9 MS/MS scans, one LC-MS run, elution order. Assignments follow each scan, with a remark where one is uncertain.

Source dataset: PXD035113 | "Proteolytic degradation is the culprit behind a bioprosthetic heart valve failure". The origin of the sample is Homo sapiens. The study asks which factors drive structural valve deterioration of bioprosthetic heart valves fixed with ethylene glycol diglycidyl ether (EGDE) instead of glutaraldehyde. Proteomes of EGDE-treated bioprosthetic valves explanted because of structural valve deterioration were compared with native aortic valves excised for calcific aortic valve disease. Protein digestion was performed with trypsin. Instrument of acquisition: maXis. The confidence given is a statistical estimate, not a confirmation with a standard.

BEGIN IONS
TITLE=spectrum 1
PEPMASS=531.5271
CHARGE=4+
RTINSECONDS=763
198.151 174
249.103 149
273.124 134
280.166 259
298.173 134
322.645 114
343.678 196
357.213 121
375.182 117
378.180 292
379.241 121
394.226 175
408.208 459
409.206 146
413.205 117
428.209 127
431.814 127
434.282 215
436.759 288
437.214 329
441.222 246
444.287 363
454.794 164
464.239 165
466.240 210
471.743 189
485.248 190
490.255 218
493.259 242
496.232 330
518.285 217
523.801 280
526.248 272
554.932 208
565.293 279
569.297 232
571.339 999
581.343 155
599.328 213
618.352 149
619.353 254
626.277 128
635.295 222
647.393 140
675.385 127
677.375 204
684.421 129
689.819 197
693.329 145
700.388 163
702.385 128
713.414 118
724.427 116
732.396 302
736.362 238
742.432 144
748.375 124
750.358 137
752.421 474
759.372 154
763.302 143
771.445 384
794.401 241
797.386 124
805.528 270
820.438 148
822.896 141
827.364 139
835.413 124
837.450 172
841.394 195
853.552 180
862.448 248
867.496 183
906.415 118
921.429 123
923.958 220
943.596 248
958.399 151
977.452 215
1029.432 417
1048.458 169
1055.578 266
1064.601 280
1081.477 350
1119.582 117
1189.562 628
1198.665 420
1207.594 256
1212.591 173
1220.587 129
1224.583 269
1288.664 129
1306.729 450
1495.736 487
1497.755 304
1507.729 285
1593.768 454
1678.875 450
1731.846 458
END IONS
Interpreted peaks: no ion series assigned
Potential peptides: unidentified

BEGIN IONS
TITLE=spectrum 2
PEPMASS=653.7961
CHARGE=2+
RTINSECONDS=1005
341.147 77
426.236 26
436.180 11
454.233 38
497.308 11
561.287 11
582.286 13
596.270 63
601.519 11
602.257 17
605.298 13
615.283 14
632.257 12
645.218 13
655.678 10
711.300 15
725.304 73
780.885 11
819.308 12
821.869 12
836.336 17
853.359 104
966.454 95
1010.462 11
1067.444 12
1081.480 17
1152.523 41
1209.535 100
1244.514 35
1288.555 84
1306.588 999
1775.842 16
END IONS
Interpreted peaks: 596.270 = y4, 725.304 = y5 +E, 853.359 = y6 +Q, 966.454 = y7 +L, 1081.480 = y8 +D, 1152.523 = y9 +A, 1209.535 = y10 +G, 341.147 = b4, 454.233 = b5 +L, 582.286 = b6 +Q, 836.336 = y6-17, 426.236 = a5, 1306.588 = p
Potential peptides:
* PGADLQENFC[+57.0215]R - 0.99
Mods: carbamidomethylation on C10; Calculated monoisotopic mass: 1305.5772 Da; Cleavages seen: 7 of 10; Source protein: Prothrombin (F2, P00734); Residues: 148-158

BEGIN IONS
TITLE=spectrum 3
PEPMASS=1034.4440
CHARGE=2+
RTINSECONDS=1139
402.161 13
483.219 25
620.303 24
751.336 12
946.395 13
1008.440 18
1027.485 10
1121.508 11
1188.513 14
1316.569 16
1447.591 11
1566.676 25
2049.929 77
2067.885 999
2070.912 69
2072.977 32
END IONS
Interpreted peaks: 620.303 = y6, 751.336 = y7 +M, 1008.440 = y9 +QE, 1121.508 = y10 +L, 1566.676 = y14, 402.161 = b4, 1316.569 = b12, 1447.591 = b13 +M, 483.219 = b5-18
Potential peptides:
* GDQTVSDNELQEMSNQGSK isolated at M+1 - 0.60
* GDQTVSDN[+0.9840]ELQEMSNQGSK - 0.25
* another sequence or form - 0.15
Source protein: Clusterin (CLU, P10909); Residues: 22-40

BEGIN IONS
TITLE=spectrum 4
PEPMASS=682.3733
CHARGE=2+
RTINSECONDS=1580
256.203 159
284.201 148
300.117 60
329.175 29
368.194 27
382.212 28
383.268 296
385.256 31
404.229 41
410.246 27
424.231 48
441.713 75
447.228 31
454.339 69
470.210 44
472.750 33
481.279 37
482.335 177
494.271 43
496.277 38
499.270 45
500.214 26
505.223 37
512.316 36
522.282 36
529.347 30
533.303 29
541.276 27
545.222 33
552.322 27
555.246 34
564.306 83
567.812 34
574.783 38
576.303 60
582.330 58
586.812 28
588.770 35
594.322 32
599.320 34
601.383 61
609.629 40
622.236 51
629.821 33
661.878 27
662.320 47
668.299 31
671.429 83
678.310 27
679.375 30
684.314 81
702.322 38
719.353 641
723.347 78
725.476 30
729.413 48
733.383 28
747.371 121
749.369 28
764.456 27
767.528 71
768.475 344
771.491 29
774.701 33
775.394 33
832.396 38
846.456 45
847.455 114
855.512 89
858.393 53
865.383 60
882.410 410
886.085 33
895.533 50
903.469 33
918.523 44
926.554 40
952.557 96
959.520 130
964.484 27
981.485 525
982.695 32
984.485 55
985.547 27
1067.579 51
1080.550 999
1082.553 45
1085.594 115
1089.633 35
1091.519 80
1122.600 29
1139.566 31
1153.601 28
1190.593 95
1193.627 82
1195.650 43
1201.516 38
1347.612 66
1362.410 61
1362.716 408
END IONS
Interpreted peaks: no ion series assigned
Potential peptides: unassigned

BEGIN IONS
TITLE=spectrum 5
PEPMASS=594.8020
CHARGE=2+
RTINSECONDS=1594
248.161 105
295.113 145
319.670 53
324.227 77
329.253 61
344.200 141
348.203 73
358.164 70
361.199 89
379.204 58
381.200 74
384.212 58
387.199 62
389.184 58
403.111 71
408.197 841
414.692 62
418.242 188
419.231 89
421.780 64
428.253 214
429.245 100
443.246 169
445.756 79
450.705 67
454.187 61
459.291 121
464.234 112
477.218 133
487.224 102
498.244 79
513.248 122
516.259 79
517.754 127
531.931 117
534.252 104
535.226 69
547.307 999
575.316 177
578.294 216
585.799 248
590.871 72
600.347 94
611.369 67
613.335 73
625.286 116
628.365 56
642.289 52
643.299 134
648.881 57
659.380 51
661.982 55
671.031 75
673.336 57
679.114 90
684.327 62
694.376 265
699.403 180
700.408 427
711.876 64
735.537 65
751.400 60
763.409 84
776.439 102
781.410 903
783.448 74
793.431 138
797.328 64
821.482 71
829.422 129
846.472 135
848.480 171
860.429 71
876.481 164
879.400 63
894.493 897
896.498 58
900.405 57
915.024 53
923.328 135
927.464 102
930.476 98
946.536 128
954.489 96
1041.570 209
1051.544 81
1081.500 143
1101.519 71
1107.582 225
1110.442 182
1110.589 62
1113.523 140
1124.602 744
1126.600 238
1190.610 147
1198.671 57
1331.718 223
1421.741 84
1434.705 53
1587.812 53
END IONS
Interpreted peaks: 248.161 = y2 +KT, 547.307 = y5 +PTT, 694.376 = y6 +F, 781.410 = y7 +S, 894.493 = y8 +L, 1041.570 = y9 +F, 295.113 = b2 +M[+15.9949]F, 408.197 = b3 +L, 642.289 = b5 +SF, 763.409 = y7-18, 876.481 = y8-18, 344.200 = b3-64, 477.218 = b4-18, 578.294 = b5-64, 1051.544 = b9-18, 585.799 = p-18(2+), 428.253 = int PTTK
Potential peptides:
* M[+15.9949]FLSFPTTKT - 0.99
Mods: oxidation on M1; Calculated monoisotopic mass: 1187.5896 Da; Cleavages seen: 6 of 9

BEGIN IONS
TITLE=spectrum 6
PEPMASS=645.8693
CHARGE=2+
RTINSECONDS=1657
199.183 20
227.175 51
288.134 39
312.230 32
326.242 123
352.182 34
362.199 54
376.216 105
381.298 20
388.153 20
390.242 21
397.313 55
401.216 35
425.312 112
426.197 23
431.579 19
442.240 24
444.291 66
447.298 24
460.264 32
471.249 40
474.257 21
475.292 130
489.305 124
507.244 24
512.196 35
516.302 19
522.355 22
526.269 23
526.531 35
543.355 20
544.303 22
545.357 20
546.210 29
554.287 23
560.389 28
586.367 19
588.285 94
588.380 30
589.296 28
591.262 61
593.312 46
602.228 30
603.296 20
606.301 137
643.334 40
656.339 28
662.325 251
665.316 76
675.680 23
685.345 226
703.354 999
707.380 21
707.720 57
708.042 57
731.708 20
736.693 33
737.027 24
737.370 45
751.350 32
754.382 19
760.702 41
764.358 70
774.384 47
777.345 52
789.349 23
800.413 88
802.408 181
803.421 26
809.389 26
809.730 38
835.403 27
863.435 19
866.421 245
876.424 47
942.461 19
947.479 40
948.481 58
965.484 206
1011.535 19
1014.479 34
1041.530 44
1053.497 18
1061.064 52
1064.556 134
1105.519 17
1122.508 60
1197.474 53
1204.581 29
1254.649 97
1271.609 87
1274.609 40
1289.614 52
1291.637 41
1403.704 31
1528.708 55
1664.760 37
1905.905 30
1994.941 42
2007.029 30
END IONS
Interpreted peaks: 866.421 = y8, 965.484 = y9 +V, 1064.556 = y10 +V, 227.175 = b2 +IL, 326.242 = b3 +V, 425.312 = b4 +V, 947.479 = y9-18, 199.183 = a2, 397.313 = a4
Potential peptides:
* ILVVITDGEKFG - 0.45
* another sequence or form - 0.55

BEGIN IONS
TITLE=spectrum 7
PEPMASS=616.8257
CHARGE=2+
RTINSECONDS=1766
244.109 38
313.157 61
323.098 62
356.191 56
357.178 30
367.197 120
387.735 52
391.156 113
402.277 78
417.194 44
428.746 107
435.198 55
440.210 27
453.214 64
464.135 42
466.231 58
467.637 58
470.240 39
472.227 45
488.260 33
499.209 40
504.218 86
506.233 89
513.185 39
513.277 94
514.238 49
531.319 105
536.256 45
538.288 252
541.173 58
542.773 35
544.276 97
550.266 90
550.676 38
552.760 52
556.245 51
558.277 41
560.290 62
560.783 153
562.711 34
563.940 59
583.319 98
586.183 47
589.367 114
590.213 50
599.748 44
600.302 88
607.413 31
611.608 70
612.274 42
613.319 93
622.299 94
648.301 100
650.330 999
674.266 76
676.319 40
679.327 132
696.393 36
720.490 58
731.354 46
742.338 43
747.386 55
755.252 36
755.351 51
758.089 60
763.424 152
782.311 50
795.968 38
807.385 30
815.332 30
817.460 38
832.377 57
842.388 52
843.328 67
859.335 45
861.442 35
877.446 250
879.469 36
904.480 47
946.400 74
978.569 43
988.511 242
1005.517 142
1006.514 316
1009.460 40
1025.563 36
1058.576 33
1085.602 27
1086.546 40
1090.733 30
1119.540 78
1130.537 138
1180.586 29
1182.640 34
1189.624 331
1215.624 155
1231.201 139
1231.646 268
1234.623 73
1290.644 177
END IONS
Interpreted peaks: 367.197 = y3 +GYK, 650.330 = y5 +PW, 763.424 = y6 +L, 877.446 = y7 +N, 1005.517 = y8 +Q, 1119.540 = y9 +N, 560.290 = y9(2+), 356.191 = b3 +INQ, 470.240 = b4 +N, 583.319 = b5 +L, 1086.546 = b9, 536.256 = y4-17, 453.214 = b4-17
Potential peptides:
* INQNLPWGYK - 0.99
Mods: none; Calculated monoisotopic mass: 1231.6350 Da; Cleavages seen: 7 of 9; Source protein: Alpha-2-HS-glycoprotein (AHSG, P02765); Residues: 48-57

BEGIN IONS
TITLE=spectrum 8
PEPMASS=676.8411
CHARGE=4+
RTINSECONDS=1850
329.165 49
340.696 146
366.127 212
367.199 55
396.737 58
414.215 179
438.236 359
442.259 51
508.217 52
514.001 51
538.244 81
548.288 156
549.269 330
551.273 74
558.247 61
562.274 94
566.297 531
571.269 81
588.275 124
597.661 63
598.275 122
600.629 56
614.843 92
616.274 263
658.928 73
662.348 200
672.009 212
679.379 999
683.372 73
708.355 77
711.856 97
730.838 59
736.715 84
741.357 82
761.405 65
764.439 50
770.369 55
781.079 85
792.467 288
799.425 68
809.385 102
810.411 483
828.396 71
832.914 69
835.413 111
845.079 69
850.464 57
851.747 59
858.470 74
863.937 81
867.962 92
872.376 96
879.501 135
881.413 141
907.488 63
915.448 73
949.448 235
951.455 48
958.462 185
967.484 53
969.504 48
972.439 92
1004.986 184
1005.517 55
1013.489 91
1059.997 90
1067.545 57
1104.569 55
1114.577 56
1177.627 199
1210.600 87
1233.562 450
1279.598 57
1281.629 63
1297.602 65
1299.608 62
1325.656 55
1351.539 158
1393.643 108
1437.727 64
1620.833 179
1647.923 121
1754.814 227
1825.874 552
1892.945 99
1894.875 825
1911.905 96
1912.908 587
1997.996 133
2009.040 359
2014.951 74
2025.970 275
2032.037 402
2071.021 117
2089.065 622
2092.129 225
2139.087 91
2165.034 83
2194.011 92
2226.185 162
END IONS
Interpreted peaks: 367.199 = y3 +GYK, 438.236 = y4 +A, 566.297 = y5 +Q, 679.379 = y6 +L, 792.467 = y7 +L, 396.737 = y7(2+), 879.501 = y8 +S, 810.411 = y15(2+), 1892.945 = y17 +C[+57.0215]L, 2089.065 = y19 +PV, 366.127 = b3 +SDY, 616.274 = b5 +IH, 972.439 = b8 +PVC[+57.0215], 1297.602 = b11 +LPD, 1754.814 = b15, 1825.874 = b16 +A, 1912.908 = b17 +S, 2025.970 = b18 +L, 1013.489 = b18(2+), 2139.087 = b19 +L, 1279.598 = b23(2+), 549.269 = y5-17, 662.348 = y6-17, 1104.569 = y20-18(2+), 1894.875 = b17-18, 1004.986 = b18-17(2+), 588.275 = a5, 414.215 = int YIH
Potential peptides:
* SDYIHPVC[+57.0215]LPDRETAASLLQAGYK - 0.99
Mods: carbamidomethylation on C8; Calculated monoisotopic mass: 2703.3327 Da; Cleavages seen: 14 of 23; Source protein: Prothrombin (F2, P00734); Residues: 475-498

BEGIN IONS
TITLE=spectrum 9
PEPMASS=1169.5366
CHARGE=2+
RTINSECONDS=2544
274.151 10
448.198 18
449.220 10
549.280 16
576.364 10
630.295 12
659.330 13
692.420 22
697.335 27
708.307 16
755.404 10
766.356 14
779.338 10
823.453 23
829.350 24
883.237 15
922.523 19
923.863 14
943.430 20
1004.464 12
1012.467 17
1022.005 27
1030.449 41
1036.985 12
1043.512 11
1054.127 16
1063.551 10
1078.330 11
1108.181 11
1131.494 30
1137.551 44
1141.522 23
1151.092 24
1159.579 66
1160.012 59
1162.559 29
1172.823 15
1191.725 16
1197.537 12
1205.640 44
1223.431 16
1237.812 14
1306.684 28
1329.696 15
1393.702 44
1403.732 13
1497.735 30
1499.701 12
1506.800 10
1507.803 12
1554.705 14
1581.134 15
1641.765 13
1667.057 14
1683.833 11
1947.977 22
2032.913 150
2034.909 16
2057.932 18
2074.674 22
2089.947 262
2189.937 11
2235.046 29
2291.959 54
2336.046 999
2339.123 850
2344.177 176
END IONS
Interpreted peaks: 708.307 = y6, 1197.537 = y10, 1554.705 = y13 +PM[+15.9949]L, 1641.765 = y14 +S, 2089.947 = y18, 697.335 = b6, 1141.522 = b10, 1036.985 = y18-17(2+), 766.356 = b7-18
Potential peptides:
* TFPGFFSPM[+15.9949]LGE[+57.0215]FVSETESR - 0.10
* TFPGFFSPM[+15.9949]LGEFVSETE[+57.0215]SR - 0.10
* TFPGFFSPM[+15.9949]LGEFVSE[+57.0215]TESR - 0.10
* another sequence or form - 0.70